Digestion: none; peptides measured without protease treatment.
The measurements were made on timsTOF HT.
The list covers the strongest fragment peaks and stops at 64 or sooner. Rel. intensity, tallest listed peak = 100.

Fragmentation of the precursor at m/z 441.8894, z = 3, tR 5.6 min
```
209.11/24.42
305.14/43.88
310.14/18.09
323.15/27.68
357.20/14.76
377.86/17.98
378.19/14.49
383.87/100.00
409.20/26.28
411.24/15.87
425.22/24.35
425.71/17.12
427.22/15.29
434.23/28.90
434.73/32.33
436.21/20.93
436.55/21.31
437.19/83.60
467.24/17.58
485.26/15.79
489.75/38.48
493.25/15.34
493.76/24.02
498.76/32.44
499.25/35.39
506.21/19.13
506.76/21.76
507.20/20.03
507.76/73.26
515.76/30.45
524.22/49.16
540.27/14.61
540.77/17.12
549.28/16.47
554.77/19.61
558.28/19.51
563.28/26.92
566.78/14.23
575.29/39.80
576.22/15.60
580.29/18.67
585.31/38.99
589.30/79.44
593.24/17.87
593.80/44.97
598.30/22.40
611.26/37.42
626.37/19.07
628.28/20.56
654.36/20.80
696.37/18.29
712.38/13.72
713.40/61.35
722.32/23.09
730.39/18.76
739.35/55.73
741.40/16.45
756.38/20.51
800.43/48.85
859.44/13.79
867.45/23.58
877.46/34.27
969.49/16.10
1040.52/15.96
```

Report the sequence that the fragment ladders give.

Taking the precursor at m/z 441.8894 with its charge of 3+, we get a neutral mass of 1322.646 Da.

The y series goes from the C-terminus, and its starting value is water plus a proton (19.018):
y2 310.14: +291.12 = a gap that fits Q + Y (order open)
y4 585.31: +275.17 = a gap that fits F + K (order open)
y5 713.40: +128.09 = K
y6 800.43: +87.03 = S
Final y -> MH+: 523.22 = an open gap

Starting from a proton (1.007), the b series reads from the N-terminus:
b2 209.11: +208.10 = a gap that fits A + H (order open)
b3 323.15: +114.04 = N
b4 437.19: +114.04 = N
b5 524.22: +87.03 = S
b6 611.26: +87.04 = S
b7 739.35: +128.09 = K
b8 867.45: +128.10 = K
Last b ion to whole peptide (MH+, less water): 438.19 = an open gap

b 867.45 plus y 310.14 differs from the neutral mass plus two protons by 147.07 = F

So far the sequence reads (208.10 Da)NNSSKKF(291.12 Da), with masses in place of the unread parts.

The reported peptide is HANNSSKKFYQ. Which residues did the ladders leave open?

- HA: calculated 208.096, observed 208.10
- YQ: calculated 291.122, observed 291.12
Whole peptide: calculated 1322.637 Da, measured 1322.646.

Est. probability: 0.99
Fragment annotation: 437.19 (b4); 589.30 (b10++); 507.76 (b9++); 713.40 (y5); 739.35 (b7); 524.22 (b5); 800.43 (y6); 593.80 (y10++); 305.14 (b3-H2O); 585.31 (y4); 611.26 (b6); 499.25 (b9-NH3++); 498.76 (b9-H2O++); 434.23 (b8++); 323.15 (b3); 409.20 (a4); 209.11 (b2); 425.22 (b8-H2O++); 867.45 (b8); 722.32 (b7-NH3); 436.55 (p-NH3+++ 13C); 436.21 (p-NH3+++); 558.28 (y9++); 506.21 (b5-H2O); 580.29 (b10-H2O++); 696.37 (y5-NH3); 310.14 (y2); 593.24 (b6-H2O); 425.71 (b8-NH3++); 549.28 (y9-H2O++); 357.20 (y5++)